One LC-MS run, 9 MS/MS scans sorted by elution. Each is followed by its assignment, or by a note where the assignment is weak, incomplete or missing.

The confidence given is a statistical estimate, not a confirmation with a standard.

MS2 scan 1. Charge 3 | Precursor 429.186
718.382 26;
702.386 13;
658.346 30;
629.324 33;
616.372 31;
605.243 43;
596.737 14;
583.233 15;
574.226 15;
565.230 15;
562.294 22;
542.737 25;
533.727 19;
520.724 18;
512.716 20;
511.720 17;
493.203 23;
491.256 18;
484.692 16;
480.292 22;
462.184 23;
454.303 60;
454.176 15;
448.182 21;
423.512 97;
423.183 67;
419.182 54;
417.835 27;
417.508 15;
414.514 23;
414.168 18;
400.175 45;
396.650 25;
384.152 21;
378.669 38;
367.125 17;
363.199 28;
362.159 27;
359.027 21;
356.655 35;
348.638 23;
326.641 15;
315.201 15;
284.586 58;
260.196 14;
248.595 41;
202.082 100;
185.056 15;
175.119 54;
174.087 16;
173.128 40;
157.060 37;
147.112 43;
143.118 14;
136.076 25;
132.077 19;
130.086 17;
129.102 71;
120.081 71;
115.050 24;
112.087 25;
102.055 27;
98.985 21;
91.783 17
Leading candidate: SNVNDGVAQSTR plus a calcium ion in place of two protons (+37.947 Da), site not determined
Certainty: probable
Runners-up: nothing close
Protein's organism: Mus musculus
Fragment assignments: 175.119 (y1) | 363.199 (y3) | 491.256 (y4) | 562.294 (y5) | 718.382 (y7) | 493.203 (y9^2) | 542.737 (y10^2) | 362.159 (y10^3) | 400.175 (y11^3) | 202.082 (b2) | 484.692 (y9-NH3^2) | 533.727 (y10-H2O^2) | 185.056 (b2-NH3) | 174.087 (a2) | 423.183 (p-H2O^3) | 423.512 (p-NH3^3) | 112.087 (R-NH3 immonium)

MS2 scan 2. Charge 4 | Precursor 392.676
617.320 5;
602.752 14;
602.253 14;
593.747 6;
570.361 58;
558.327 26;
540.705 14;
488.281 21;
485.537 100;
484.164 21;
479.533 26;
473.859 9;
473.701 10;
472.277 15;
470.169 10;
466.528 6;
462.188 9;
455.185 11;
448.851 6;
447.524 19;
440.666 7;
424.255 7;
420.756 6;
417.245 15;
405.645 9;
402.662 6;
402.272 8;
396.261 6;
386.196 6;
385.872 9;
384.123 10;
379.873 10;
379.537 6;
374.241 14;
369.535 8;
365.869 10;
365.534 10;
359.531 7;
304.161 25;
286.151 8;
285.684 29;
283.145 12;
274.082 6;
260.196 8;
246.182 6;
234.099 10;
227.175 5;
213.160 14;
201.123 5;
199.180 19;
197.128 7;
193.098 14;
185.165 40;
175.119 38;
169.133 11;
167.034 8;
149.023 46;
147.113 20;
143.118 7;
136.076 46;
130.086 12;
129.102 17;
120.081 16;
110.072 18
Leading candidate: IGGHGAEYGAEALER plus a calcium ion in place of two protons (+37.947 Da), site not determined
Certainty: probable
Runners-up: nothing close
Fragment assignments: 175.119 (y1) | 304.161 (y2) | 417.245 (y3) | 488.281 (y4) | 617.320 (y5) | 602.253 (y11^2) | 447.524 (y12^3) | 466.528 (y13^3) | 485.537 (y14^3) | 440.666 (b9^2) | 540.705 (b11^2) | 286.151 (y2-H2O) | 143.118 (a2) | 110.072 (H immonium) | 136.076 (Y immonium) | 602.752 (y11^2 M+1)

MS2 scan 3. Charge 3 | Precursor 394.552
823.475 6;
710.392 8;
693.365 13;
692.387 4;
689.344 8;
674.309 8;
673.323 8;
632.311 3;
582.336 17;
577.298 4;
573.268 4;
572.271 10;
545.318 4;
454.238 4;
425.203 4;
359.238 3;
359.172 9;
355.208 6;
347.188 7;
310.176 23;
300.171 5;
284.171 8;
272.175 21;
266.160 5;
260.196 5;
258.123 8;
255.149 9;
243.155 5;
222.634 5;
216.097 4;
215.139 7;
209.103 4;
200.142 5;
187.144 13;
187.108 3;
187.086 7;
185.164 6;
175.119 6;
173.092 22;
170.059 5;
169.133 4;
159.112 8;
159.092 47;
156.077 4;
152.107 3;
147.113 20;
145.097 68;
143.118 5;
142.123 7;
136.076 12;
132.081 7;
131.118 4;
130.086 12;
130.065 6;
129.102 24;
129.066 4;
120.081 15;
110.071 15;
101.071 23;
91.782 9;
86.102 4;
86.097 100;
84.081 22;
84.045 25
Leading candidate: TAWLQGGLAHK
Certainty: secure
Runners-up: nothing close
Protein's organism: Mus musculus
Fragment assignments: 147.113 (y1) | 284.171 (y2) | 355.208 (y3) | 582.336 (y6) | 710.392 (y7) | 823.475 (y8) | 173.092 (b2) | 359.172 (b3) | 129.102 (y1-H2O) | 130.086 (y1-NH3) | 266.160 (y2-H2O) | 693.365 (y7-NH3) | 347.188 (y7-NH3^2) | 145.097 (a2) | 209.103 (AH internal) | 258.123 (AW internal) | 272.175 (WL-CO internal) | 300.171 (WL internal) | 84.045 (Q-NH3 immonium) | 84.081 (K-NH3 immonium) | 86.097 (L/I immonium) | 101.071 (Q immonium) | 110.071 (H immonium) | 159.092 (W immonium)

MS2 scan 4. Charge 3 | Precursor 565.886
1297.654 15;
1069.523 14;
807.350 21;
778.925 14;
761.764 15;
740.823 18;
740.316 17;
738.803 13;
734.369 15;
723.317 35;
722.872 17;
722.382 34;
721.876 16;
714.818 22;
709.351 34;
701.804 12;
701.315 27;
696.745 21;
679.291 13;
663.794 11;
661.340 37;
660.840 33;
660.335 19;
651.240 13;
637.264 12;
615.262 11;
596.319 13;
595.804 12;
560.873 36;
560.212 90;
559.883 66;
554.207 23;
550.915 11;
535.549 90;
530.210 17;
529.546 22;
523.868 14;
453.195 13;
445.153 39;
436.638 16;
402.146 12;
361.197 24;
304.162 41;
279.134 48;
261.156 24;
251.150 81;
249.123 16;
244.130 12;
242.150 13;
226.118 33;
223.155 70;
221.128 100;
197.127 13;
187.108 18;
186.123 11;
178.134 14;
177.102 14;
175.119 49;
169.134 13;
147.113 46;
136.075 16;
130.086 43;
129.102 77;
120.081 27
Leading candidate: C[Carbamidomethyl]C[Carbamidomethyl]EEVRDYIEER, carrying a calcium ion in place of two protons (+37.947 Da) at an undetermined site
Certainty: outside chance
Runners-up: nothing close
Fragment assignments: 175.119 (y1) | 304.162 (y2) | 709.351 (y5) | 436.638 (b6^2) | 696.745 (b10^2) | 807.350 (y6-NH3) | 615.262 (y9-NH3^2) | 679.291 (y10-H2O^2) | 559.883 (p-H2O^3) | 560.212 (p-NH3^3) | 136.075 (Y immonium)

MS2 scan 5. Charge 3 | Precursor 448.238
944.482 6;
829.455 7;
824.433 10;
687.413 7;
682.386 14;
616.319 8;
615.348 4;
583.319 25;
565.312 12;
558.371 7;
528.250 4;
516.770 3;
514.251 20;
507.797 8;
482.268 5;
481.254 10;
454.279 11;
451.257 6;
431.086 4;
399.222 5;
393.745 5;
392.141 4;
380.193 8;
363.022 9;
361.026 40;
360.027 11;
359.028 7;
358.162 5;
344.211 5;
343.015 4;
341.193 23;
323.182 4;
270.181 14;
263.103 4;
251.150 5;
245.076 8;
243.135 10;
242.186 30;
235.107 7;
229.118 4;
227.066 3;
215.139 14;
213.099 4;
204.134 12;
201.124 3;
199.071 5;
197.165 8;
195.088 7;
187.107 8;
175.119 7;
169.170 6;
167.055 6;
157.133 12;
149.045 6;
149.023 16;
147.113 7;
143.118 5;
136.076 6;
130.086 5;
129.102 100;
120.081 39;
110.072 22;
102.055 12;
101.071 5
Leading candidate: [Carbamidomethyl]-VLEDFVEIHGK
Certainty: favoured
Runners-up: nothing close
Fragment assignments: 147.113 (y1) | 204.134 (y2) | 341.193 (y3) | 454.279 (y4) | 583.319 (y5) | 682.386 (y6) | 829.455 (y7) | 944.482 (y8) | 270.181 (b2) | 399.222 (b3) | 514.251 (b4) | 130.086 (y1-NH3) | 187.107 (y2-NH3) | 323.182 (y3-H2O) | 565.312 (y5-H2O) | 129.102 (a1) | 242.186 (a2) | 195.088 (HG internal) | 201.124 (VE-CO internal) | 215.139 (LE-CO internal) | 227.066 (ED-H2O internal) | 229.118 (VE internal) | 235.107 (DF-CO internal) | 243.135 (LE internal) | 245.076 (ED internal) | 251.150 (IH internal) | 263.103 (DF internal) | 358.162 (LED internal) | 380.193 (EIH internal) | 102.055 (E immonium) | 110.072 (H immonium) | 120.081 (F immonium)

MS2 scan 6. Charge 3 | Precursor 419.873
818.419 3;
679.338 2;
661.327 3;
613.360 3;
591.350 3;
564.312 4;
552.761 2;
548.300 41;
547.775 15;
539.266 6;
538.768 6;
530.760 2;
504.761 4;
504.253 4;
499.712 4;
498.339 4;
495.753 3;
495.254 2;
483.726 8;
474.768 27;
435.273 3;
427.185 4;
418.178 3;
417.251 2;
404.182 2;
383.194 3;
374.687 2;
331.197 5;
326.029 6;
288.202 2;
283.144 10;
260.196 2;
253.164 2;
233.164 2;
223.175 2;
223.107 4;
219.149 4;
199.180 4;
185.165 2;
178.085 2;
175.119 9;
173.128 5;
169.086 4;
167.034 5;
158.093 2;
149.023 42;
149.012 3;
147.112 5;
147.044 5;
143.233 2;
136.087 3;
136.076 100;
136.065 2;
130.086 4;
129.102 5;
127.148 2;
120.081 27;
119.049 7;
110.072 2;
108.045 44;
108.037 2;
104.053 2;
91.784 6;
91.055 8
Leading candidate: YSLEPVAAELK + a calcium ion in place of two protons (+37.947 Da) (site open)
Certainty: uncertain
Runners-up: nothing close
Fragment assignments: 147.112 (y1) | 260.196 (y2) | 427.185 (y3) | 383.194 (y7^2) | 504.253 (y9^2) | 547.775 (y10^2) | 129.102 (y1-H2O) | 130.086 (y1-NH3) | 495.254 (y9-H2O^2) | 538.768 (y10-H2O^2) | 223.107 (a2) | 136.076 (Y immonium) | 539.266 (y10-H2O^2 M+1)

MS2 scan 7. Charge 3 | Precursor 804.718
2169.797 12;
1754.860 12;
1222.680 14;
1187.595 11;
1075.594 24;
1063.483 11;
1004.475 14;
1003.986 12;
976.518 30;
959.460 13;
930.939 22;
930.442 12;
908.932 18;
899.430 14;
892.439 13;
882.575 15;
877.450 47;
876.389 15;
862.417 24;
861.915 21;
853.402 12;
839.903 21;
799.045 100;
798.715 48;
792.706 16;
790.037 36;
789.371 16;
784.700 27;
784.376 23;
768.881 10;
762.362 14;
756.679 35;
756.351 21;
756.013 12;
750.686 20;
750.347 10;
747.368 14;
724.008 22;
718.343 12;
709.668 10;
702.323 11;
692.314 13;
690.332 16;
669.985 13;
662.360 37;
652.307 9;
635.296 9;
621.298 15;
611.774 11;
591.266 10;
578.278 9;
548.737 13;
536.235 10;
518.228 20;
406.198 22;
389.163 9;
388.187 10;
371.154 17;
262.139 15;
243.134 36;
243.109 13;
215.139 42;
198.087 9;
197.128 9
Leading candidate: unassigned

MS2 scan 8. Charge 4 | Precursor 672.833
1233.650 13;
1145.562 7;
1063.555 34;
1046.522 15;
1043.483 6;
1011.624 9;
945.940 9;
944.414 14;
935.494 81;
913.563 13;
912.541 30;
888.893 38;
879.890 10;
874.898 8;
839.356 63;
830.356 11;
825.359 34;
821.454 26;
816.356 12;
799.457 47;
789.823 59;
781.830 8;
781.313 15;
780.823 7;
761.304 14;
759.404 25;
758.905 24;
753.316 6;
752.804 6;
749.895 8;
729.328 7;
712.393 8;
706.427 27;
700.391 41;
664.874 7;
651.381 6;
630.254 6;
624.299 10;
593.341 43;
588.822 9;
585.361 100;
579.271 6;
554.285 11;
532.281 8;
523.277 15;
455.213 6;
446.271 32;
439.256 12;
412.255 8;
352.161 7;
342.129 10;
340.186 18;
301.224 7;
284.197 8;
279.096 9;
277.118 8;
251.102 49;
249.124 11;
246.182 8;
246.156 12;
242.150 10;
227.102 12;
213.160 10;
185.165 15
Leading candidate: DYVDHVSQVEPVDGVVLVDPELVK with a calcium ion in place of two protons (+37.947 Da); the site is not settled
Certainty: probable
Runners-up: nothing close
Protein's organism: Mus musculus
Fragment assignments: 246.182 (y2) | 585.361 (y5) | 700.391 (y6) | 799.457 (y7) | 912.541 (y8) | 758.905 (y14^2) | 279.096 (b2) | 630.254 (b5) | 729.328 (b6) | 816.356 (b7) | 944.414 (b8) | 1043.483 (b9) | 761.304 (b13^2) | 789.823 (b14^2) | 839.356 (b15^2) | 888.893 (b16^2) | 749.895 (y14-H2O^2) | 752.804 (b13-NH3^2) | 780.823 (b14-H2O^2) | 781.313 (b14-NH3^2) | 830.356 (b15-H2O^2) | 879.890 (b16-H2O^2) | 251.102 (a2) | 185.165 (VL-CO internal) | 213.160 (VL internal) | 227.102 (EP internal) | 340.186 (PEL internal) | 342.129 (DPE internal) | 352.161 (VDH internal) | 439.256 (PELV internal) | 455.213 (DPEL internal) | 759.404 (y14^2 M+1)

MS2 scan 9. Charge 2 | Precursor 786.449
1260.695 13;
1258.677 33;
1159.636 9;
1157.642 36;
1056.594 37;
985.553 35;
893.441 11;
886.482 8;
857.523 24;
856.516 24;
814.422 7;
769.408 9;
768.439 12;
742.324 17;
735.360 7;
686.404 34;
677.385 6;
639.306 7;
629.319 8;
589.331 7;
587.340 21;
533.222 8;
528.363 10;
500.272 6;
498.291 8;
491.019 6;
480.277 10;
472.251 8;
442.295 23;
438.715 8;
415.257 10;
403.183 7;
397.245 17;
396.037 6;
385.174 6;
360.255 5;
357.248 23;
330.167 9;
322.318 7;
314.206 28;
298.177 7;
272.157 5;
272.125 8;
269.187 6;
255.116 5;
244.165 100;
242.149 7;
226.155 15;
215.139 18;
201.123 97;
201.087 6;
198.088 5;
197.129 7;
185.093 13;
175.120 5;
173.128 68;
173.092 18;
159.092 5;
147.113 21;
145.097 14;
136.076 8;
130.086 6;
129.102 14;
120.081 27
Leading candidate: SLLTTAEAVVTEIPK
Certainty: secure
Runners-up: nothing close
Protein's organism: Mus musculus
Fragment assignments: 147.113 (y1) | 244.165 (y2) | 357.248 (y3) | 686.404 (y6) | 856.516 (y8) | 1056.594 (y10) | 1157.642 (y11) | 1258.677 (y12) | 201.123 (b2) | 314.206 (b3) | 415.257 (b4) | 587.340 (b6) | 886.482 (b9) | 985.553 (b10) | 129.102 (y1-H2O) | 130.086 (y1-NH3) | 226.155 (y2-H2O) | 768.439 (y7-NH3) | 677.385 (y13-H2O^2) | 397.245 (b4-H2O) | 498.291 (b5-H2O) | 769.408 (b8-H2O) | 173.128 (a2) | 145.097 (TA-CO internal) | 173.092 (TA internal) | 197.129 (LT-H2O internal) | 201.087 (AE internal) | 215.139 (LT internal) | 272.125 (AEA internal) | 330.167 (VTE internal) | 403.183 (TTAE internal) | 857.523 (y8 M+1)

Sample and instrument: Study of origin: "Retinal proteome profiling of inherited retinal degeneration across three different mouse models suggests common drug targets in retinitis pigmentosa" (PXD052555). This one is from Mus musculus. Retinal proteomes of inherited retinal degeneration mouse models were compared with age- and sex-matched wild-type mice to find shared disease pathways and possible drug targets in retinitis pigmentosa. This set holds the rd10 cohort reared in darkness to postnatal day 28, then moved to cyclic light and sampled at postnatal day 38, with 6 rd10 and 6 wild-type retinas analysed by data-dependent acquisition. Experimental condition: material: retina; genotype: wild type; health: healthy; time: postnatal day 38; setting: dark rearing to postnatal day 28, then cyclic light rearing for 9 days; sex: male. Protease: trypsin. Acquisition: HCD on Q Exactive.